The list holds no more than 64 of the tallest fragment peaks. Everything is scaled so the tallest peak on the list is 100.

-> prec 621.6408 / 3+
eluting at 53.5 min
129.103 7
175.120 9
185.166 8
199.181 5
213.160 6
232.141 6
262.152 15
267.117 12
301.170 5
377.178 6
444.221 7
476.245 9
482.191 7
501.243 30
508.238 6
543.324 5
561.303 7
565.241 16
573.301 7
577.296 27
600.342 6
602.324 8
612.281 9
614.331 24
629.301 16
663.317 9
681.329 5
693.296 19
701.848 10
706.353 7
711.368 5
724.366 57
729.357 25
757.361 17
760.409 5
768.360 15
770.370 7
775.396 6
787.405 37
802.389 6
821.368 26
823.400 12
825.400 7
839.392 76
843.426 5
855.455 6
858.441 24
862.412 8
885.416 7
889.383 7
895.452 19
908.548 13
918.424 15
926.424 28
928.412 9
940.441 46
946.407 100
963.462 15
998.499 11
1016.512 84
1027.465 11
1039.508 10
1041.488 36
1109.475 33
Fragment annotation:
y1 +R	175.120
y4 +QM[+15.9949]D	565.241
y5 +Q	693.296
y6 +Q	821.368
b2 +LV	213.160
y4-64	501.243
y5-64	629.301
y6-64	757.361
y7-64	885.416
a2	185.166
Plausible peptides: {"LVVNSLSSNQQQQM[+15.9949]DR": "strong"}
Formula: C74H127N25O29S
Calculated monoisotopic mass: 1861.8952 Da
Share of listed intensity explained: 14%
Bonds covered: 5 of 15
Source protein: Putative vacuolar ATP synthase subunit d (BN1205_075430, A0A125YPI3)
Observed mass: 1861.901 Da

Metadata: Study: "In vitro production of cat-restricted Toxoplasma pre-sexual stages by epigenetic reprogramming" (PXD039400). The study covers Homo sapiens and Toxoplasma gondii RH. Conditions of this sample: strain: RH AP2XII-1 mAID / AP2XI-2 mAID; material: infected human foreskin fibroblast cells; genotype: AP2XII-1 and AP2XI-2 conditional double knockdown (auxin-inducible degron); treatment: indole-3-acetic acid (AP2 depletion); time: 48 h; medium: DMEM with 10% fetal bovine serum. Digestion was done with trypsin. Source instrument: Q Exactive HF.